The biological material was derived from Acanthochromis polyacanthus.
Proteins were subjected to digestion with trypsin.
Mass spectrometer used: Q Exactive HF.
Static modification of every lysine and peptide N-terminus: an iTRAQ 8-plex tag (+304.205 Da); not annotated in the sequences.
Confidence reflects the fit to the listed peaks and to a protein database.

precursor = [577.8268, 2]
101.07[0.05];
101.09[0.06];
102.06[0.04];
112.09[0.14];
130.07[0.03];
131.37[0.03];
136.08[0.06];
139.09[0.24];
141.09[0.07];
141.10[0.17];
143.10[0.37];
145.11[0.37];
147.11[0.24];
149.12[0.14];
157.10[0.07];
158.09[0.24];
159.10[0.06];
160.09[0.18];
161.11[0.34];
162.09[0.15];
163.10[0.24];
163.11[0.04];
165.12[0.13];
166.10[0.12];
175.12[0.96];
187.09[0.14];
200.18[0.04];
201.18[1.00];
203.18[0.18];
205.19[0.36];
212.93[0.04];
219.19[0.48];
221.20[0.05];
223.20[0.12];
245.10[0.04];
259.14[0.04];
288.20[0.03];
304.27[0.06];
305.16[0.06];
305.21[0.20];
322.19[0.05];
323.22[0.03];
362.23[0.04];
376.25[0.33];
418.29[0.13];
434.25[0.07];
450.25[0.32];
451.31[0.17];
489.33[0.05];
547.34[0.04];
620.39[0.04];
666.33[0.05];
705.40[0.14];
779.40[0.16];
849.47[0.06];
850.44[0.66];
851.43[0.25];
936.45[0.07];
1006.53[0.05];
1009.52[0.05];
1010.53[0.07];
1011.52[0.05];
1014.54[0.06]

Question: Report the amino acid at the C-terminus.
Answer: Arginine (R)

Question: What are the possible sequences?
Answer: ALTDQFR, probability 0.98

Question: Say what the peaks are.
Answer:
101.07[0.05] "imm(Q)";
101.09[0.06] "?";
102.06[0.04] "?";
112.09[0.14] "imm(R-NH3)";
130.07[0.03] "?";
131.37[0.03] "?";
136.08[0.06] "?";
139.09[0.24] "?";
141.09[0.07] "?";
141.10[0.17] "?";
143.10[0.37] "?";
145.11[0.37] "?";
147.11[0.24] "?";
149.12[0.14] "?";
157.10[0.07] "?";
158.09[0.24] "y1-NH3+";
159.10[0.06] "?";
160.09[0.18] "?";
161.11[0.34] "?";
162.09[0.15] "?";
163.10[0.24] "?";
163.11[0.04] "?";
165.12[0.13] "?";
166.10[0.12] "?";
175.12[0.96] "y1+";
187.09[0.14] "?";
200.18[0.04] "?";
201.18[1.00] "?";
203.18[0.18] "?";
205.19[0.36] "?";
212.93[0.04] "?";
219.19[0.48] "?";
221.20[0.05] "?";
223.20[0.12] "?";
245.10[0.04] "?";
259.14[0.04] "?";
288.20[0.03] "?";
304.27[0.06] "?";
305.16[0.06] "y2-NH3+";
305.21[0.20] "tag ion";
322.19[0.05] "y2+";
323.22[0.03] "?";
362.23[0.04] "?";
376.25[0.33] "b1+";
418.29[0.13] "?";
434.25[0.07] "?";
450.25[0.32] "y3+";
451.31[0.17] "?";
489.33[0.05] "b2+";
547.34[0.04] "?";
620.39[0.04] "?";
666.33[0.05] "y5+";
705.40[0.14] "b4+";
779.40[0.16] "y6+";
849.47[0.06] "?";
850.44[0.66] "?";
851.43[0.25] "?";
936.45[0.07] "?";
1006.53[0.05] "?";
1009.52[0.05] "?";
1010.53[0.07] "?";
1011.52[0.05] "?";
1014.54[0.06] "?"

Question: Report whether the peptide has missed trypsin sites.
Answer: It has none.

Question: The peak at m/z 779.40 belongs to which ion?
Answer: For m/z 779.40, the assignment is y6+: the last 6 residues (LTDQFR), charge 1+.

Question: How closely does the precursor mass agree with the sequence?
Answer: A theoretical m/z of 577.8272 puts the error at -0.7 ppm.